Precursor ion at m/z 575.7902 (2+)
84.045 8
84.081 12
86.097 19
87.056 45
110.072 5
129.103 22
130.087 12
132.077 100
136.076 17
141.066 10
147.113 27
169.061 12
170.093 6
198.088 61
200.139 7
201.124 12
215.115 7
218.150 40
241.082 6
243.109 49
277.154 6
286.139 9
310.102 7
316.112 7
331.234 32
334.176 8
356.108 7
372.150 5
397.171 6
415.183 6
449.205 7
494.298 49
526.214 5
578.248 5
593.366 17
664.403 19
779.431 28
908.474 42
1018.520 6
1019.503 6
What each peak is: Imm-E-H2O (84.045); Imm-K-NH3 (84.081); Imm-L/I (86.097); a_1 (87.056); y_1-H2O (129.103); y_1-NH3 (130.087); Imm-Y (136.076); y_1 (147.113); y_2-H2O (200.139); y_2-NH3 (201.124); a_2 (215.115); y_2 (218.150); b_2 (243.109); internal YL (277.154); internal DAV (286.139); internal EDA (316.112); y_3 (331.234); internal AVY (334.176); b_3 (372.150); internal EDAV (415.183); internal DAVY (449.205); y_4 (494.298); y_5 (593.366); y_6 (664.403); y_7 (779.431); y_8 (908.474); y_9-H2O (1018.520); y_9-NH3 (1019.503)
Match: [Carbamidomethyl]-GQEDAVYLAK
Assignment confidence: 0.75
Runners-up: other, 0.25
Neutral mass: 1149.566 Da

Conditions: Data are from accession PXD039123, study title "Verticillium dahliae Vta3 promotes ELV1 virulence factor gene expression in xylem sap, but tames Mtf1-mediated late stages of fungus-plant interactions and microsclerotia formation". The material is from Verticillium dahliae JR2. Experimental condition: strain: JR2; material: mycelium; medium: potato dextrose medium; time: 5 days growth; extract: GFP-Trap pull-down eluate. Digestion of the proteins employed trypsin. Run on Q Exactive HF. Fragments with a clear isotope pattern were recalculated as singly charged ions.